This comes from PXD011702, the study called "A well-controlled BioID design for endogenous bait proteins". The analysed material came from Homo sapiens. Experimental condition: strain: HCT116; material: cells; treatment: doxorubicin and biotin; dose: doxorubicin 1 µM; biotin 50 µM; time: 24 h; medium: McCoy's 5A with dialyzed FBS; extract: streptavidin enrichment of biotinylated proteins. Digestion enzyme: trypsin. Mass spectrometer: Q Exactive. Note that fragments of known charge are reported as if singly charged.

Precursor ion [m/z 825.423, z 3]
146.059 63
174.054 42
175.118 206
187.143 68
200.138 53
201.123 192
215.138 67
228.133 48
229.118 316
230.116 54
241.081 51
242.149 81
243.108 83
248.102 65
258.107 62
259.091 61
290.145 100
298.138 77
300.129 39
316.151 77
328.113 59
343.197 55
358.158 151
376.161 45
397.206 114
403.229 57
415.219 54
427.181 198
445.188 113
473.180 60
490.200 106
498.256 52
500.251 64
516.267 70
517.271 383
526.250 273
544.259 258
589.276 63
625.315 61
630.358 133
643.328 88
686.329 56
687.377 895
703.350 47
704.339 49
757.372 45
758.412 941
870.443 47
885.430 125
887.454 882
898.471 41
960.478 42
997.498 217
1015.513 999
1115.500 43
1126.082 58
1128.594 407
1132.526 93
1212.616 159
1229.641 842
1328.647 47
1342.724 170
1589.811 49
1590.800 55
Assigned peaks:
175.118  y(1)
290.145  y(2)
403.229  y(3)
517.271  y(4)
630.358  y(5)
687.377  y(6)
758.412  y(7)
887.454  y(8)
1015.513  y(9)
1128.594  y(10)
1229.641  y(11)
1342.724  y(12)
1589.811  y(14)
229.118  b(2)
358.158  b(3)
445.188  b(4)
544.259  b(5)
643.328  b(6)
757.372  b(7)
885.430  b(8)
1132.526  b(10)
500.251  y(4)-NH3
997.498  y(9)-H2O
1212.616  y(11)-NH3
427.181  b(4)-H2O
526.250  b(5)-H2O
625.315  b(6)-H2O
1115.500  b(10)-NH3
1328.647  b(12)-H2O
201.123  a(2)
516.267  a(5)
187.143  internal IT-CO
200.138  internal IN-CO
215.138  internal IT
228.133  internal IN
241.081  internal EE-H2O
242.149  internal LQ
243.108  internal NQ
248.102  internal GW(kyn)
258.107  internal QE
259.091  internal EE
298.138  internal ESV-H2O
300.129  internal NQG
316.151  internal ESV
343.197  internal TLQ
376.161  internal QGW(kyn)
415.219  internal ESVV
490.200  internal NQGW(kyn)
Top candidate: VEESVVNQGW(kyn)ITLQEAGINLDR
Confidence in the match: good
Mods: oxidation to kynurenine on W10
Theoretical neutral mass: 2473.2449 Da
Source protein: Bifunctional ligase/repressor BirA (birA, P06709)
Location: 214-235
Protein's organism: Escherichia coli
Precursor neutral mass: 2473.247 Da